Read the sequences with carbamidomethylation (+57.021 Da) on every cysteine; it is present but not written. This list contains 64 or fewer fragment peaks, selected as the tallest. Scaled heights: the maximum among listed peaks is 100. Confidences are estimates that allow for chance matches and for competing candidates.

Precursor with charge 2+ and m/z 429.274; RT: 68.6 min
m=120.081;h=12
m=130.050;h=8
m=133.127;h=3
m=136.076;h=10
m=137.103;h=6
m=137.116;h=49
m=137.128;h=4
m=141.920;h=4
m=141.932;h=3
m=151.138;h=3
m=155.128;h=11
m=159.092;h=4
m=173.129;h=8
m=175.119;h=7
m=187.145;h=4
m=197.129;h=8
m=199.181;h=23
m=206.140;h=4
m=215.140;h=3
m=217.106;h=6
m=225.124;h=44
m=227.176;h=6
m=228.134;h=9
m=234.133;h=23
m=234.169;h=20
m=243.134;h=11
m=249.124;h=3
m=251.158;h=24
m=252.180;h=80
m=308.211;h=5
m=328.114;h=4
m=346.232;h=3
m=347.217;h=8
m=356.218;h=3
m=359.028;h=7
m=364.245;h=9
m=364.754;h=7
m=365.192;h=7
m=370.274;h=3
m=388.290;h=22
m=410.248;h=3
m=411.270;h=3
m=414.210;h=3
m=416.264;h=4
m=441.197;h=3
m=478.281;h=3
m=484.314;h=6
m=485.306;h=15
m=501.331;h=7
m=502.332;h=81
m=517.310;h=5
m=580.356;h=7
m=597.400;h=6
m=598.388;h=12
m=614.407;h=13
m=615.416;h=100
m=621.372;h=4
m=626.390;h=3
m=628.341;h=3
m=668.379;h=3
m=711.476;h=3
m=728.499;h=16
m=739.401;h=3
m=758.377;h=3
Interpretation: EIK[Label:13C(6)15N(2)]R[Label:13C(6)15N(4)]GTK[Label:13C(6)15N(2)] (tentative, 55%); or ELLNLKK (speculative, 10%)
Neutral mass: 856.533 Da
Matched peaks under the best match:
615.416: y5
137.116: y1-18
225.124: b2-18
728.499: y6
598.388: y5-17
243.134: b2
155.128: y1
364.754: y6^2
597.400: y5-18
308.211: y5^2
215.140: a2
711.476: y6-17

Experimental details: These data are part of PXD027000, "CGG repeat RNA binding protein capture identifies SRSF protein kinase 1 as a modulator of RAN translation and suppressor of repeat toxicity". The sample originates from Homo sapiens. Experimental condition: strain: HEK293T; material: cells; extract: FLAG pull-down of PP7-tagged RNA. Digestion protease: trypsin. The spectra come from Orbitrap Fusion, and fragmentation was by HCD.